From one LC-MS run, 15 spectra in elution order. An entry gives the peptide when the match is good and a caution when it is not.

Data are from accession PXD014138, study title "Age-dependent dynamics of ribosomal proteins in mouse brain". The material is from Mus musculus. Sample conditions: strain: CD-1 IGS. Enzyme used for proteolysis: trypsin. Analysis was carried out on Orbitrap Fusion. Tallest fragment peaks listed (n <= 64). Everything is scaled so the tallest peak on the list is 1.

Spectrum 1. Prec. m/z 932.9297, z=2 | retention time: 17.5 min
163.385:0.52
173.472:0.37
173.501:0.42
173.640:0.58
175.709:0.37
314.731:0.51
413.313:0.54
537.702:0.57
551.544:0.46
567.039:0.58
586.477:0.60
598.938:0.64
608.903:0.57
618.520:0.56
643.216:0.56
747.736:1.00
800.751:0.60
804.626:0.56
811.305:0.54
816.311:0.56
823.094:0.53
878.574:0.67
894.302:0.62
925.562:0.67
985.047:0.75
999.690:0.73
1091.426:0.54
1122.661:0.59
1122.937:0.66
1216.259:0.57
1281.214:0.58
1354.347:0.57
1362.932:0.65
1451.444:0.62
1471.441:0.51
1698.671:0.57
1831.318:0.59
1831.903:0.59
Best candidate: not identified

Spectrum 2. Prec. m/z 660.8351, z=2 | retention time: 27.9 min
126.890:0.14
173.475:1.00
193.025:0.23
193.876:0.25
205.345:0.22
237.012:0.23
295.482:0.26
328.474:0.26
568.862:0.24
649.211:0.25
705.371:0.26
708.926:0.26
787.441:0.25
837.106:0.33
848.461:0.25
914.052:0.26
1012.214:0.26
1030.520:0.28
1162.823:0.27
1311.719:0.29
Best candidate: unassigned

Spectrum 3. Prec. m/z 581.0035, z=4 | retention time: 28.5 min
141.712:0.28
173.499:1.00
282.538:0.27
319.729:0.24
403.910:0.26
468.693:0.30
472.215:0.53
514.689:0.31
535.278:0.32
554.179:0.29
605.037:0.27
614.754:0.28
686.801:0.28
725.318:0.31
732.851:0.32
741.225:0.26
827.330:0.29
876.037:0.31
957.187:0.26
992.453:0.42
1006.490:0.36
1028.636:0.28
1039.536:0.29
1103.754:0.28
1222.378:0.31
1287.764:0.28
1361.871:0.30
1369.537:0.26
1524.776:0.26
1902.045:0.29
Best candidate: READPDDHYQSGEGTQATTDK
How sure: low
Identified fragments:
b8^2	468.693
b4	472.215
y5	535.278

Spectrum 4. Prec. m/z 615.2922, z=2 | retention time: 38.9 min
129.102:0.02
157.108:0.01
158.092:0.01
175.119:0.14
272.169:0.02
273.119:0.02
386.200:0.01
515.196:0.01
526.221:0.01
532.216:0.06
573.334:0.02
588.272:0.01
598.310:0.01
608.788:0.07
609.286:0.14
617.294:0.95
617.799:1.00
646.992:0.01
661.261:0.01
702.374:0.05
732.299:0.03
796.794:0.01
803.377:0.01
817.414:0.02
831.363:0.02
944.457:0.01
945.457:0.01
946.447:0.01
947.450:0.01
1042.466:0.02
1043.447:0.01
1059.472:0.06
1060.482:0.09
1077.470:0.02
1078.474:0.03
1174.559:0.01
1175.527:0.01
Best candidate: unassigned

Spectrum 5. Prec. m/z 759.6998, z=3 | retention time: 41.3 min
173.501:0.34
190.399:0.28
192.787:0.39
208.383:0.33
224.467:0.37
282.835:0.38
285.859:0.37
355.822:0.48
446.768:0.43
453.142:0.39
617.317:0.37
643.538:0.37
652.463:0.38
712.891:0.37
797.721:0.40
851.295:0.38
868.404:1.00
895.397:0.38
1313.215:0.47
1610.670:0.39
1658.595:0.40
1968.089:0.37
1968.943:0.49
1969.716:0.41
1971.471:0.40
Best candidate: no peptide assigned

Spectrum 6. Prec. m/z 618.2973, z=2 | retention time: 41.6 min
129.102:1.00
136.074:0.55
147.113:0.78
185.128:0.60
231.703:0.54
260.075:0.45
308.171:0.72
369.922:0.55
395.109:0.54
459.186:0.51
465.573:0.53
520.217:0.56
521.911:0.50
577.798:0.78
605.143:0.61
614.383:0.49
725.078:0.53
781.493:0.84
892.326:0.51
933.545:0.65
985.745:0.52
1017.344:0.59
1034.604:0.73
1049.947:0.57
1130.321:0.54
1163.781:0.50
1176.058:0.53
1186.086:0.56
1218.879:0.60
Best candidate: no reliable match

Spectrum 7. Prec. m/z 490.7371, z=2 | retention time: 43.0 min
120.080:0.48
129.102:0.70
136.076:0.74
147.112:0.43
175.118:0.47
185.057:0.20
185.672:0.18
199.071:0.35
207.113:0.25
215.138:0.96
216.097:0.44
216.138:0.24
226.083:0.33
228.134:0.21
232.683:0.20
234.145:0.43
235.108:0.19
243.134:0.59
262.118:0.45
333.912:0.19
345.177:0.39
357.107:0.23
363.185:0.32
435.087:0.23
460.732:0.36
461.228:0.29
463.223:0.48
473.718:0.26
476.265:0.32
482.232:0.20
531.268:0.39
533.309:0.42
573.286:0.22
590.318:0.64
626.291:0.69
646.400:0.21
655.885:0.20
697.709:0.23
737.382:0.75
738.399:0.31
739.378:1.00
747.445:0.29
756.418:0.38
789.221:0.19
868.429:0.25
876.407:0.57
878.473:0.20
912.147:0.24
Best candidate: NEFNLESK
How sure: very high
Bonds covered: 6 of 7
Identified fragments:
imm. F	120.080
y1-H2O	129.102
y1	147.112
a2	216.097
y2-H2O	216.138
b2-H2O	226.083
y2	234.145
y3-H2O	345.177
y3	363.185
y4	476.265
y5-NH3	573.286
y5	590.318
y6	737.382

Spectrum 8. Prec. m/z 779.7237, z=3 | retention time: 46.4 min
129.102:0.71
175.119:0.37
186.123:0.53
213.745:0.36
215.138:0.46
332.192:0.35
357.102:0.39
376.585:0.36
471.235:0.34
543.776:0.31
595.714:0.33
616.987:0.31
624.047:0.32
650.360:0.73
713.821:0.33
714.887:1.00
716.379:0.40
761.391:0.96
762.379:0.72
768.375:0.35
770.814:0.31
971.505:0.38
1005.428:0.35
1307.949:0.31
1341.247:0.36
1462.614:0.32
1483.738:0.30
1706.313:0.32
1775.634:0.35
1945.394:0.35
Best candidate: no confident match

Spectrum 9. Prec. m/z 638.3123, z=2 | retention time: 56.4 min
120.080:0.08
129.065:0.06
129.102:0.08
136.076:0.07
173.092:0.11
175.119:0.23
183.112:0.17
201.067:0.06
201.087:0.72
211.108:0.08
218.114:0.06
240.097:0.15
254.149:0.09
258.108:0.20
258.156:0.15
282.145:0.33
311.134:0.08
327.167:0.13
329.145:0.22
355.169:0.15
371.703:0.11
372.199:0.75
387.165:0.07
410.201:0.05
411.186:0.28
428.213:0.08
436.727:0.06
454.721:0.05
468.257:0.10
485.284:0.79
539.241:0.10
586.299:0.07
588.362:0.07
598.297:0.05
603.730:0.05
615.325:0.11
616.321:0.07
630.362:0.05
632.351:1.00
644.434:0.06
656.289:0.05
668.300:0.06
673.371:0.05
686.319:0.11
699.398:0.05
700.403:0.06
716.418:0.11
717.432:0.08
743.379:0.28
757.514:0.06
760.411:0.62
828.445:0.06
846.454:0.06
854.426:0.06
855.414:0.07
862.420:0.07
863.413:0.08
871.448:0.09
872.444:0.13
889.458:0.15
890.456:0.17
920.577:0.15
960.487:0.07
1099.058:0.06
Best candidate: no reliable match

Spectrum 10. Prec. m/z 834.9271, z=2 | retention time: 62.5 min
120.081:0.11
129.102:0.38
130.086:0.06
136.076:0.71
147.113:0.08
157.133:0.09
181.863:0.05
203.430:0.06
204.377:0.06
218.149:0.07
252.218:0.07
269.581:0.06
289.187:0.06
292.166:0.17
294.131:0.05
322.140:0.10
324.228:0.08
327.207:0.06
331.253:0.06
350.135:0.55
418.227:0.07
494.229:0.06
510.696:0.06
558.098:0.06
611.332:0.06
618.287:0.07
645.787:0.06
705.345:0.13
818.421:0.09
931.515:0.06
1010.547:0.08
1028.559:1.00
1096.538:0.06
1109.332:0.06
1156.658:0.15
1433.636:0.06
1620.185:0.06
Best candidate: no peptide assigned

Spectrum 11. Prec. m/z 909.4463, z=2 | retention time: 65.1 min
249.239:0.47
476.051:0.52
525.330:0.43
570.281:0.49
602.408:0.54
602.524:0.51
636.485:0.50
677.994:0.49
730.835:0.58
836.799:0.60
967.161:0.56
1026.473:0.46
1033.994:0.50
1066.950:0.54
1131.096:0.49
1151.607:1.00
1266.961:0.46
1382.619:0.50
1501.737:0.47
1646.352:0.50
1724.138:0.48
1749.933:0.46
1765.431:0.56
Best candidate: unassigned

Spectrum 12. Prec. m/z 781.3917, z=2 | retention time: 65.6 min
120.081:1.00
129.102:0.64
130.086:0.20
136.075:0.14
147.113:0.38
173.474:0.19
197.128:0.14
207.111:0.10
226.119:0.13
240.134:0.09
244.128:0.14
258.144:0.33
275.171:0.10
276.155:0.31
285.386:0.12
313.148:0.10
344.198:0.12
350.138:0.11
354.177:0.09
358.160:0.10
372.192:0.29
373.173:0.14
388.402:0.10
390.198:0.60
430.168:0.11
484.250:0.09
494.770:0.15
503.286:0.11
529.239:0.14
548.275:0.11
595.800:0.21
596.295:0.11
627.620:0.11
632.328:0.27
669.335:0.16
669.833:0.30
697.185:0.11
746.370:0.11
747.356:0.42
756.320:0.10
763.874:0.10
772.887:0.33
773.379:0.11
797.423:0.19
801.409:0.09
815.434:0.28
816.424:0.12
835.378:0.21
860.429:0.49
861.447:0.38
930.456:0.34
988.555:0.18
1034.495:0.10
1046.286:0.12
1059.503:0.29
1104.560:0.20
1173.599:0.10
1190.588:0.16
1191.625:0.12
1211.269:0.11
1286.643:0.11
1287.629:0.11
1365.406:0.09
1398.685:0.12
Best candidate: not identified

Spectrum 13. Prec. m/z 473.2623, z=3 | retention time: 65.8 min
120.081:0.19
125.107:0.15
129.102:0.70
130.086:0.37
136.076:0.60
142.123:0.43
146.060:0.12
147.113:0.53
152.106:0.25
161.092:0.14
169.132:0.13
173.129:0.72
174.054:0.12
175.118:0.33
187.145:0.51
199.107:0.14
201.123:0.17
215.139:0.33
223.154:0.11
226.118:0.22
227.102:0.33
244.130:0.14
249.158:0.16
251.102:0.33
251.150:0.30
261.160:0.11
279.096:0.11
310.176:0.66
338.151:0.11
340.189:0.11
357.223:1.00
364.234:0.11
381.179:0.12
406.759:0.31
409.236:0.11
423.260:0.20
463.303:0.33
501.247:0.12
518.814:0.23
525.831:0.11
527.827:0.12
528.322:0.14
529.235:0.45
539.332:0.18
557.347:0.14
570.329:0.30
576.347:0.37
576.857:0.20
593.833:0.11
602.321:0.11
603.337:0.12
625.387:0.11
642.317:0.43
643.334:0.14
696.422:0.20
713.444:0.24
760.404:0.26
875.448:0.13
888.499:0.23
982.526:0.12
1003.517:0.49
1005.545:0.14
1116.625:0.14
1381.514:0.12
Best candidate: none found

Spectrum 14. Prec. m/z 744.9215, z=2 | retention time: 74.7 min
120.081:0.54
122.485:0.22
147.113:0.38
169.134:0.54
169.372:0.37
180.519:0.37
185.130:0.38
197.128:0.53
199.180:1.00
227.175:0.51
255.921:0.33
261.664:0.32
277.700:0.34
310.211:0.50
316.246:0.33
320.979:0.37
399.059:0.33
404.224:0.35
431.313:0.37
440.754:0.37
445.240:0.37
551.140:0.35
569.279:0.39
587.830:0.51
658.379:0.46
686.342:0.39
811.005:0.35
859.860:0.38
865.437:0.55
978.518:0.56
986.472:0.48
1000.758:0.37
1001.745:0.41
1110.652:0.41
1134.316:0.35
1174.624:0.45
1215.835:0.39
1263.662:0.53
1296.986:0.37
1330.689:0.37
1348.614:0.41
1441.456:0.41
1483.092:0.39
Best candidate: none found

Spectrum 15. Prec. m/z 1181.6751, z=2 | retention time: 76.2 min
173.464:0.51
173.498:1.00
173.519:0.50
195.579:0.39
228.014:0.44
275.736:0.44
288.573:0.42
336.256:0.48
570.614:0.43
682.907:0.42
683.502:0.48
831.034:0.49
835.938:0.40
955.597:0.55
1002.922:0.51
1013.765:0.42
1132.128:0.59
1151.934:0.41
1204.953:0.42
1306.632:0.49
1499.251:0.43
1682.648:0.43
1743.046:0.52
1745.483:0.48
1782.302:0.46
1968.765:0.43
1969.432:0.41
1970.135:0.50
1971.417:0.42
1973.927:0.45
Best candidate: no peptide assigned